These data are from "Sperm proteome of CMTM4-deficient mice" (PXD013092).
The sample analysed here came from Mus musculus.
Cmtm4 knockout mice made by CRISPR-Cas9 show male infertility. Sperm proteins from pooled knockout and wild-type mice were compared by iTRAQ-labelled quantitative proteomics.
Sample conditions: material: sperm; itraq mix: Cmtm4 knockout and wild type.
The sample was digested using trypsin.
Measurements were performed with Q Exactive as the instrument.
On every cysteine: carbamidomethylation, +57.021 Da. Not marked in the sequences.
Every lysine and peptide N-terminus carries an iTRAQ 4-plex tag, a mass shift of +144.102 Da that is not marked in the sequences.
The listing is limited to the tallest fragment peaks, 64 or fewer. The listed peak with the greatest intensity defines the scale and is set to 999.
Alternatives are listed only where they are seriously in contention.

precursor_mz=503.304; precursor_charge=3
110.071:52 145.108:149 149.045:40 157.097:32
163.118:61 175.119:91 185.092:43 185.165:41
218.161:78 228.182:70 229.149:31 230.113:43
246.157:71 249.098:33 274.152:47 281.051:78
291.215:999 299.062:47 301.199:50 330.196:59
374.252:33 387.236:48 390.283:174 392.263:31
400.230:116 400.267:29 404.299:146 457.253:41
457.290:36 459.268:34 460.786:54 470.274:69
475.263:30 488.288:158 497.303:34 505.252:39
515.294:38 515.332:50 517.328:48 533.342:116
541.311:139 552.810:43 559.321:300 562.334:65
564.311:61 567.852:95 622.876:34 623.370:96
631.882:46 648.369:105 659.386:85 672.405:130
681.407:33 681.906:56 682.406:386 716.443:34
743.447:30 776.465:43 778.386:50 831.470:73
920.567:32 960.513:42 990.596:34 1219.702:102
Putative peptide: TQTLKDELK
Probability correct: 0.99
PTMs: only the fixed ones
Monoisotopic mass: 1506.8983 Da
Explained intensity: 44%
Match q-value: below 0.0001
Protein match: Prostaglandin-H2 D-isomerase (Ptgds, O09114)
Protein's organism: Mus musculus
Measured neutral mass: 1506.890 Da
Ion assignments:
110.071:52(unknown) 145.108:149(tag ion) 149.045:40(unknown) 157.097:32(unknown)
163.118:61(unknown) 175.119:91(unknown) 185.092:43(unknown) 185.165:41(unknown)
218.161:78(a1) 228.182:70(unknown) 229.149:31(unknown) 230.113:43(int(QT))
246.157:71(b1) 249.098:33(unknown) 274.152:47(unknown) 281.051:78(unknown)
291.215:999(y1) 299.062:47(unknown) 301.199:50(unknown) 330.196:59(unknown)
374.252:33(unknown) 387.236:48(unknown) 390.283:174(unknown) 392.263:31(unknown)
400.230:116(unknown) 400.267:29(unknown) 404.299:146(y2) 457.253:41(b3-H2O)
457.290:36(unknown) 459.268:34(unknown) 460.786:54(y5++) 470.274:69(unknown)
475.263:30(b3) 488.288:158(b6++) 497.303:34(precursor-H2O+++) 505.252:39(unknown)
515.294:38(unknown) 515.332:50(y3-H2O) 517.328:48(y6++) 533.342:116(y3)
541.311:139(unknown) 552.810:43(b7++) 559.321:300(unknown) 562.334:65(unknown)
564.311:61(unknown) 567.852:95(y7++) 622.876:34(y8-H2O++) 623.370:96(y8-NH3++)
631.882:46(y8++) 648.369:105(y4) 659.386:85(unknown) 672.405:130(unknown)
681.407:33(unknown) 681.906:56(unknown) 682.406:386(unknown) 716.443:34(unknown)
743.447:30(unknown) 776.465:43(unknown) 778.386:50(unknown) 831.470:73(unknown)
920.567:32(y5) 960.513:42(unknown) 990.596:34(unknown) 1219.702:102(unknown)